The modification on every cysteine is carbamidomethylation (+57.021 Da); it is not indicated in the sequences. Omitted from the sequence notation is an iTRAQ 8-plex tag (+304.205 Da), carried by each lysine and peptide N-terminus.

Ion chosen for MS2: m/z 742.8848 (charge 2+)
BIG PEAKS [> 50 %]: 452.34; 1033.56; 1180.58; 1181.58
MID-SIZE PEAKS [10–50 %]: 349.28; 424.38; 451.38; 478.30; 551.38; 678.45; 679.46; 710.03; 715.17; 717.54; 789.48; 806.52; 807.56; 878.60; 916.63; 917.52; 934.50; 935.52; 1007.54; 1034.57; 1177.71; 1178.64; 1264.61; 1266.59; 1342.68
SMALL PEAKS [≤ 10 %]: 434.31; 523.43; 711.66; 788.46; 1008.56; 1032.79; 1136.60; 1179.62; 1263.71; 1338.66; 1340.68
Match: FVQQAEESSR
Estimated probability: 0.99
Theoretical neutral mass: 1483.7574 Da | Precursor mass error: -1.6 ppm | Residues whose order the peaks leave open: S8-R10
Marked peaks: 349.28 = y3 | 478.30 = y4 | 678.45 = y6 | 806.52 = y7 | 934.50 = y8 | 1033.56 = y9 | 452.34 = b1 | 551.38 = b2 | 679.46 = b3 | 807.56 = b4 | 878.60 = b5 | 1007.54 = b6 | 1136.60 = b7 | 788.46 = y7-H2O | 917.52 = y8-NH3 | 789.48 = b4-H2O | 424.38 = a1 | 523.43 = a2 | 935.52 = y8 13C | 1008.56 = b6 13C | 1034.57 = y9 13C

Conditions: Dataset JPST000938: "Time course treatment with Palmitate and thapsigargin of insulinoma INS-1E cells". The sample analysed here came from Rattus rattus. Sample conditions: material: INS-1E insulinoma cells; strain: INS-1E. Digestion was done with trypsin. Which instrument and fragmentation? LTQ Orbitrap Velos and CID. MS2 resolution: low (0.5 m/z tolerance).